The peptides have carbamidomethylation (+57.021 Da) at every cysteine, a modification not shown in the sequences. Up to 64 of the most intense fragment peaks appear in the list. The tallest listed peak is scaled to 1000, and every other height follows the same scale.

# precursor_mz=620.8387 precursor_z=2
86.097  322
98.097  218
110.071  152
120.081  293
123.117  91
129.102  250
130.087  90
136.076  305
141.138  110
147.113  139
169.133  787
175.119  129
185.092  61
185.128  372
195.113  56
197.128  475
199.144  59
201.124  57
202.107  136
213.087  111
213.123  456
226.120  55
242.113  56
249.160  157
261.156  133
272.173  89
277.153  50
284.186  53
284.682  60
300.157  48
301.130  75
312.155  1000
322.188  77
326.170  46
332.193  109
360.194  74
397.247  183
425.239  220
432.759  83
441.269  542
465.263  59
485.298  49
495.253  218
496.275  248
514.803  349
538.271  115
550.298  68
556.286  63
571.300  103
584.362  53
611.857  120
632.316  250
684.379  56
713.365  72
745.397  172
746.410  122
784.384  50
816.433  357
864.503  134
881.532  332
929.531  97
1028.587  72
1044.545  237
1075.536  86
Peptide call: [Delta:H(2)C(2)]-VADIALHYANK
Match confidence: favoured, 80%
Next best: none found
Labelled peaks: y1 147.113, y2 261.156, y3 332.193, y4 495.253, y5 632.316, y6 745.397, y7 816.433, y8 929.531, y8^2+ 465.263, y9 1044.545, b2 197.128, b3 312.155, b4 425.239, b5 496.275, b7 746.410, y1-18 129.102, y1-17 130.087, a1 98.097, a2 169.133, a4 397.247, IA internal 185.128, ADI internal 300.157, HY internal 301.130, ALH internal 322.188, imm. L/I 86.097, imm. H 110.071, imm. Y 136.076

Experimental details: The origin of the sample is Mus musculus. Sample conditions: strain: C57BL/6; material: jejunum enterocytes. Proteolysis: trypsin. Fragmentation type: HCD.